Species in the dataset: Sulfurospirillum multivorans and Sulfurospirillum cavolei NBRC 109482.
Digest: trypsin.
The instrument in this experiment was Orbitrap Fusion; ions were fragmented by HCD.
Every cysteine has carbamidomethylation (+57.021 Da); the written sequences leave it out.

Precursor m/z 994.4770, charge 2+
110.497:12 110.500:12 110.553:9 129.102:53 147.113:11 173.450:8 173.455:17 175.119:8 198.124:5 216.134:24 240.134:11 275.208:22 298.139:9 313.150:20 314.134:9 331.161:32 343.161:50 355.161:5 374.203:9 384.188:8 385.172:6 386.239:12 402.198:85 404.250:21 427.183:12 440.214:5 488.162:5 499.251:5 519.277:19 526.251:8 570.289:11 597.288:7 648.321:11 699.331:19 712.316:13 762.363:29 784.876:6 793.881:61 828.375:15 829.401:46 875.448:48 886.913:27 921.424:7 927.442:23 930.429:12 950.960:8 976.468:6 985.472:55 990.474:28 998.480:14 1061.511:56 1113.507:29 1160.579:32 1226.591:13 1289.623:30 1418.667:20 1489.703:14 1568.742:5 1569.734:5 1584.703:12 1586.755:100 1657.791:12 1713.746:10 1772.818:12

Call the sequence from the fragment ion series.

Precursor at m/z 994.4770 and 2+, hence neutral mass 1986.939 Da.

Reading the y ions from the C-terminus, with water plus a proton (19.018) as the start:
y1 147.113: +128.095 = K
y2 275.208: +128.095 = K
y3 404.250: +129.042 = E
y4 519.277: +115.027 = D
y5 648.321: +129.044 = E
y6 762.363: +114.042 = N
y7 875.448: +113.085 = L/I
y8 990.474: +115.026 = D
y9 1061.511: +71.037 = A
y10 1160.579: +99.068 = V
y11 1289.623: +129.044 = E
y12 1418.667: +129.044 = E
y13 1489.703: +71.036 = A
y14 1586.755: +97.052 = P
y15 1657.791: +71.036 = A
y16 1772.818: +115.027 = D
Subtracting the last y ion from MH+: 215.13 = maybe K + S; order not shown

Reading the b ions from the N-terminus, with a proton (1.007) as the start:
b2 216.134: +215.127 = maybe K + S; order not shown
b3 331.161: +115.027 = D
b4 402.198: +71.037 = A
b5 499.251: +97.053 = P
b6 570.289: +71.038 = A
b7 699.331: +129.042 = E
b8 828.375: +129.044 = E
b9 927.442: +99.067 = V
b10 998.480: +71.038 = A
b11 1113.507: +115.027 = D
b12 1226.591: +113.084 = L/I
b ion 1584.703: +358.112 = a gap of unknown composition
b ion 1713.746: +129.043 = E
The last b ion falls 256.19 short of MH+ minus water, which corresponds to possibly K + K

Putting the steps together: (215.127 Da)DAPAEEVADLNEDEKK. This is not a full sequence. L stands for leucine or isoleucine, which have the same mass.

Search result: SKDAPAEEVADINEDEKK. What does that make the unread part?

SK accounts for the 215.127 gap (calc. 215.127).
Total: 1986.938 Da calculated, 1986.939 Da from the precursor.

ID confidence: 99%
Assigned peaks: 129.10 [y1-H2O] | 147.11 [y1] | 198.12 [b2-H2O] | 216.13 [b2] | 240.13 [internal-APA] | 275.21 [y2] | 298.14 [internal-PAE] | 313.15 [b3-H2O] | 314.13 [b3-NH3] | 331.16 [b3] | 343.16 [internal-DIN] | 355.16 [internal-DAPA] | 374.20 [a4] | 384.19 [b4-H2O] | 385.17 [b4-NH3] | 386.24 [y3-H2O] | 402.20 [b4] | 404.25 [y3] | 427.18 [internal-PAEE] | 488.16 [internal-NEDE] | 499.25 [b5] | 519.28 [y4] | 526.25 [internal-PAEEV] | 570.29 [b6] | 597.29 [internal-PAEEVA] | 648.32 [y5] | 699.33 [b7] | 762.36 [y6] | 784.88 [y14-H2O^2] | 793.88 [y14^2] | 828.38 [b8] | 829.40 [y15^2] | 875.45 [y7] | 886.91 [y16^2] | 921.42 [b17^2] | 927.44 [b9] | 950.96 [y17^2] | 985.47 [precursor-H2O^2] | 990.47 [y8] | 998.48 [b10] | 1061.51 [y9] | 1113.51 [b11] | 1160.58 [y10] | 1226.59 [b12] | 1289.62 [y11] | 1418.67 [y12] | 1489.70 [y13] | 1568.74 [y14-H2O] | 1569.73 [y14-NH3] | 1584.70 [b15] | 1586.76 [y14] | 1657.79 [y15] | 1713.75 [b16] | 1772.82 [y16]